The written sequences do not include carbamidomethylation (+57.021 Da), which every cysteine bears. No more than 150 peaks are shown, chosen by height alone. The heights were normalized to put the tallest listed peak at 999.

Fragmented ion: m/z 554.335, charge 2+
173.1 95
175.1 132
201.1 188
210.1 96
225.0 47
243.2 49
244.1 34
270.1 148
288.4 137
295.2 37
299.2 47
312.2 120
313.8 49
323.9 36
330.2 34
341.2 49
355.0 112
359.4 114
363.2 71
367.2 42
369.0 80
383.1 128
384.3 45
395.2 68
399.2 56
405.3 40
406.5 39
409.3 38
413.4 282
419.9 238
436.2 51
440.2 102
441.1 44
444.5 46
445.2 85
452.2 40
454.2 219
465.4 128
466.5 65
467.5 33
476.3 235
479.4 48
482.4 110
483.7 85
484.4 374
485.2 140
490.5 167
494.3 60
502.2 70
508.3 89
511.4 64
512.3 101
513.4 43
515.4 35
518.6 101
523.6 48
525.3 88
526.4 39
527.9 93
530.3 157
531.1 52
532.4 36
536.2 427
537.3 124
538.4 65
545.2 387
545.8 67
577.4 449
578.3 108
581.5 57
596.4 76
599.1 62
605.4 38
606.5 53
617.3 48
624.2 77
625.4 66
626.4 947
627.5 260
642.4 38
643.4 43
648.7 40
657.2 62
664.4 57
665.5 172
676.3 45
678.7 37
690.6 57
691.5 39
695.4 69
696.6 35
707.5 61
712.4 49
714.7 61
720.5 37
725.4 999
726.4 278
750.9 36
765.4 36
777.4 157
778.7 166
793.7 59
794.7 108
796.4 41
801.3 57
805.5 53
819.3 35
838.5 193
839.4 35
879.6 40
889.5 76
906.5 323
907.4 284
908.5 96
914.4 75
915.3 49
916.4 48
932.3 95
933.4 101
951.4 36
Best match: GVLIVAAATHR [0.99]
Chemical formula: C49H86N16O13
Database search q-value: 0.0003
Residues whose order the peaks leave open: G1-V2
Peak annotations: y1 at 175.1 | b3 at 270.1 | y2-NH3 at 295.2 | y2 at 312.2 | b4 at 383.1 | b4 M+1 at 384.3 | y3-H2O at 395.2 | y3 at 413.4 | y8^2 at 419.9 | y9^2 at 476.3 | b5 at 482.4 | y4 at 484.4 | y4 M+1 at 485.2 | parent-H2O^2 at 545.2 | b7-H2O at 606.5 | y6 at 626.4 | y6 M+1 at 627.5 | b8 at 695.4 | b8 M+1 at 696.6 | y7 at 725.4 | y7 M+1 at 726.4 | y8 at 838.5 | y8 M+1 at 839.4

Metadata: organism=Oryza sativa. Recorded for this sample: material: undifferentiated cultured cells; extract: tryptic digest. The proteins were cleaved with trypsin. Analysis was carried out on LTQ Orbitrap. Low-resolution MS/MS; allow 0.5 m/z on fragment masses.